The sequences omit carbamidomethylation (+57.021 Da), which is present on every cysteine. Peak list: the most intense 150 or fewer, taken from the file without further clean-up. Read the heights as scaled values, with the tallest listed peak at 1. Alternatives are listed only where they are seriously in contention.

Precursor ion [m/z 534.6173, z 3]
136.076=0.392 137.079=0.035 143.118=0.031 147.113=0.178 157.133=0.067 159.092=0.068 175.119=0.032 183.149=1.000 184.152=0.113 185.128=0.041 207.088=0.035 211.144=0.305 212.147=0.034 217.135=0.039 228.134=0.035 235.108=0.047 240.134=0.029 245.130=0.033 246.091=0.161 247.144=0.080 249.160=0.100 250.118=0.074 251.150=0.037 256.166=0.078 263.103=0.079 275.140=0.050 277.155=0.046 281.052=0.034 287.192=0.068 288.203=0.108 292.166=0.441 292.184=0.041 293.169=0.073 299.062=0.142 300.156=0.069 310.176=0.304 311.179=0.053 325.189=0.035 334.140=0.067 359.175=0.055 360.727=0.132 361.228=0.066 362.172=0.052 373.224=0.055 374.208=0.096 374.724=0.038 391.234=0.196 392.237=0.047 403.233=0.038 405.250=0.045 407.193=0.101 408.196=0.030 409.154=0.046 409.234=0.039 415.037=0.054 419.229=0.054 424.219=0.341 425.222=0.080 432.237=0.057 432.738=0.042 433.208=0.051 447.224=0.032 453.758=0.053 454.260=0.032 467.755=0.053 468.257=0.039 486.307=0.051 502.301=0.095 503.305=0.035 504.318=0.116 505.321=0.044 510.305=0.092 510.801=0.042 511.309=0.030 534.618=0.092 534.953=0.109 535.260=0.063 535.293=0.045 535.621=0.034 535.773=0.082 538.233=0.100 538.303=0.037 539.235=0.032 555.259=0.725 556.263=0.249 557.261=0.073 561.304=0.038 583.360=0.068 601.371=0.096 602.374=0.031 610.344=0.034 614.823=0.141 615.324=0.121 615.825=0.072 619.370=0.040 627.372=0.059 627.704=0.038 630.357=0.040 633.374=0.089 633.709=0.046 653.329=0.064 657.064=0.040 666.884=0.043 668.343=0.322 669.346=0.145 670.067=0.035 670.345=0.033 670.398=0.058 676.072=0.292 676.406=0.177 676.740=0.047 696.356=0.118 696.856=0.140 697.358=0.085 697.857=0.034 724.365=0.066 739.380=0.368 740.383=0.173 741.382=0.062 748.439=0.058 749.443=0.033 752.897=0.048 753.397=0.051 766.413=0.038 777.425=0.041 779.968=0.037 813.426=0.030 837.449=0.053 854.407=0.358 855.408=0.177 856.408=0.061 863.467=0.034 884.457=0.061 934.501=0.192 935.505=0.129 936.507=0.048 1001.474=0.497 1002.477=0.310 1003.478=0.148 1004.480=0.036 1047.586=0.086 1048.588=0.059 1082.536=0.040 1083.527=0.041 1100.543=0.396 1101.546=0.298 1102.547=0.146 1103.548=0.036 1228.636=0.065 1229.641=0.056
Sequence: PIYKVFDAIMNYK (0.99)
Elemental formula: C77H116N16O19S
Monoisotopic mass: 1600.8323 Da
Precursor mass error: -1.4 ppm
Bond coverage: 12 of 12
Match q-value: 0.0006
Source protein: Eukaryotic translation elongation factor 2 (eEF2, P13060)
Neutral mass: 1600.830 Da
Peptide ends: one end was not made by the enzyme
Order not shown by the fragments: none
Labelled peaks: 147.113 is y1 | 310.176 is y2 | 424.219 is y3 | 555.259 is y4 | 668.343 is y5 | 739.380 is y6 | 854.407 is y7 | 1001.474 is y8 | 1100.543 is y9 | 1228.636 is y10 | 614.823 is y10^2 | 696.356 is y11^2 | 752.897 is y12^2 | 211.144 is b2 | 374.208 is b3 | 502.301 is b4 | 601.371 is b5 | 748.439 is b6 | 374.724 is b6^2 | 863.467 is b7 | 432.237 is b7^2 | 934.501 is b8 | 467.755 is b8^2 | 1047.586 is b9 | 292.166 is y2-H2O | 407.193 is y3-NH3 | 538.233 is y4-NH3 | 1082.536 is y9-H2O | 1083.527 is y9-NH3 | 583.360 is b5-H2O | 292.184 is b5-H2O^2 | 183.149 is a2 | 534.618 is p^3 | 157.133 is int AI-CO | 185.128 is int AI | 217.135 is int IM-CO | 235.108 is int FD-CO | 245.130 is int IM | 246.091 is int MN | 247.144 is int VF | 249.160 is int IY-CO | 263.103 is int FD | 277.155 is int IY | 300.156 is int DAI | 334.140 is int FDA | 359.175 is int IMN | 362.172 is int VFD | 391.234 is int YKV | 405.250 is int IYK | 409.154 is int MNY | 433.208 is int VFDA | 447.224 is int FDAI | 504.318 is int IYKV | 538.303 is int YKVF | 136.076 is immonium Y | 137.079 is immonium Y+i | 184.152 is a2+i | 212.147 is b2+i | 293.169 is y2-H2O+i | 311.179 is y2+i | 392.237 is int YKV+i | 408.196 is y3-NH3+i | 425.222 is y3+i | 432.738 is b7^2+i | 468.257 is b8^2+i | 503.305 is b4+i | 505.321 is int IYKV+i | 534.953 is p^3+i | 539.235 is y4-NH3+i | 556.263 is y4+i | 557.261 is y4+2i | 602.374 is b5+i | 615.324 is y10^2+i | 615.825 is y10^2+2i | 669.346 is y5+i | 670.345 is y5+2i | 696.856 is y11^2+i | 697.358 is y11^2+2i | 697.857 is y11^2+3i | 740.383 is y6+i | 741.382 is y6+2i | 749.443 is b6+i | 753.397 is y12^2+i | 855.408 is y7+i | 856.408 is y7+2i | 935.505 is b8+i | 936.507 is b8+2i | 1002.477 is y8+i | 1003.478 is y8+2i | 1004.480 is y8+3i | 1048.588 is b9+i | 1101.546 is y9+i | 1102.547 is y9+2i | 1103.548 is y9+3i | 1229.641 is y10+i

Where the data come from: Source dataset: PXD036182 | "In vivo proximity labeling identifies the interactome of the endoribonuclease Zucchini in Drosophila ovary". Organism of origin: Drosophila melanogaster. The sample: material: ovary; genotype: transgenic Zucchini-TurboID; treatment: bait: Zucchini-TurboID; extract: streptavidin-enriched biotinylated peptides. The proteins had been digested by trypsin. Precursors were fragmented using HCD; instrument: Orbitrap Eclipse.